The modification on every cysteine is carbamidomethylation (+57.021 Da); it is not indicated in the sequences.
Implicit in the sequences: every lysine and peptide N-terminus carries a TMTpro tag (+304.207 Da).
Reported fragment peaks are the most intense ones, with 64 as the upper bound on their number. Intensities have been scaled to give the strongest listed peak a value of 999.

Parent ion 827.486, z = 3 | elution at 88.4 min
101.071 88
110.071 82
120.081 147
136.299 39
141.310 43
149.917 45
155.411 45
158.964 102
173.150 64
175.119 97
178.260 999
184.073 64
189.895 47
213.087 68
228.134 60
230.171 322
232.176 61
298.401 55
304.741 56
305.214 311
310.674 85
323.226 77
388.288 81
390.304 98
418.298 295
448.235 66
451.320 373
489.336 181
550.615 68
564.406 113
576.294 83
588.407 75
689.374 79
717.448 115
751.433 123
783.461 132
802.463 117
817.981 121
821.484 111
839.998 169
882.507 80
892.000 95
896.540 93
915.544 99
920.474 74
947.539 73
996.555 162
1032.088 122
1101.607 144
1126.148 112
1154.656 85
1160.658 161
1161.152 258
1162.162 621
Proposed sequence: LAVEETKGELLLQLCR
How sure: almost certain, 99%
Modified residues: only the fixed ones
Elemental formula: C97[13C]14H192N24[15N]4O32S
Monoisotopic mass: 2479.4329 Da
Explained intensity: 39%
Bond coverage: 13 of 15
From protein: N-alpha-acetyltransferase 15, NatA auxiliary subunit (Naa15, Q80UM3)
Location: 224-239
Observed mass: 2479.436 Da
Fragment assignments: 101.071 -> Q immonium, 175.119 -> y1, 305.214 -> whole tag, 390.304 -> a1, 418.298 -> b1, 448.235 -> y3, 489.336 -> b2, 576.294 -> y4, 588.407 -> b3, 689.374 -> y5, 717.448 -> b4, 783.461 -> b9++, 802.463 -> y6, 817.981 -> y11++, 821.484 -> prec-H2O+++, 839.998 -> b10++, 882.507 -> y12++, 896.540 -> b11++, 915.544 -> y7, 947.539 -> b6, 996.555 -> y14++, 1032.088 -> y15++, 1101.607 -> y9

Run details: This one is from Mus musculus. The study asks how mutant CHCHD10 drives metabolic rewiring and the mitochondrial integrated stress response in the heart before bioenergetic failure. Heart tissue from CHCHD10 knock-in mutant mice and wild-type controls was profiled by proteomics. Proteins were cut into peptides with trypsin. Instrument used: Orbitrap Fusion Lumos. Fragmentation used: HCD.